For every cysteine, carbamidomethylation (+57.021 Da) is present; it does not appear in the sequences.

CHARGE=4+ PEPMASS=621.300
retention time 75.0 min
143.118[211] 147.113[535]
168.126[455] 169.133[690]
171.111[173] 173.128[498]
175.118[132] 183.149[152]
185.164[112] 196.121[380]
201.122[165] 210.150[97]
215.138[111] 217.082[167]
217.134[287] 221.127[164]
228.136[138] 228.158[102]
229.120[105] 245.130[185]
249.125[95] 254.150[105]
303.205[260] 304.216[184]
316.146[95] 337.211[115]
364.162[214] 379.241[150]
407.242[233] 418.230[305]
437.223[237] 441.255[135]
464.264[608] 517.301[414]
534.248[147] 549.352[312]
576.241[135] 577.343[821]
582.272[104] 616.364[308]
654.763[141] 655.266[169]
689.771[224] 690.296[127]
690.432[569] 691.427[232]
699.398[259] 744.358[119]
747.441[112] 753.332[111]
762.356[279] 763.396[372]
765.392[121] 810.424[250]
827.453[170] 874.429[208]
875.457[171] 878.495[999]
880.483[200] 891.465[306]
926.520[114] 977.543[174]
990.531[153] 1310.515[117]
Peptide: AVVHGILMGVPVPFPIPEPDGCK + an iron(III) ion in place of three protons (+52.911 Da) (site open) [0.90]
Source protein: NPC intracellular cholesterol transporter 2 (NPC2, P61916)
Protein positions: 72-94
Measured neutral mass: 2481.171 Da
Assignments:
143.118 → a(2)
147.113 → y(1)
171.111 → b(2)
254.150 → internal GVP
364.162 → y(3)
407.242 → b(4)
464.264 → b(5)
549.352 → a(6)
576.241 → y(5)
577.343 → b(6)
655.266 → y(11) 2+
690.432 → b(7)
753.332 → y(13) 2+
878.495 → b(9)
977.543 → b(10)

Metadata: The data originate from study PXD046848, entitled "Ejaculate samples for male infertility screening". Biological source: Homo sapiens. Recorded for this sample: material: seminal plasma; clinical group: healthy normozoospermic fertile. The proteins had been digested by trypsin. Recorded on Q Exactive HF.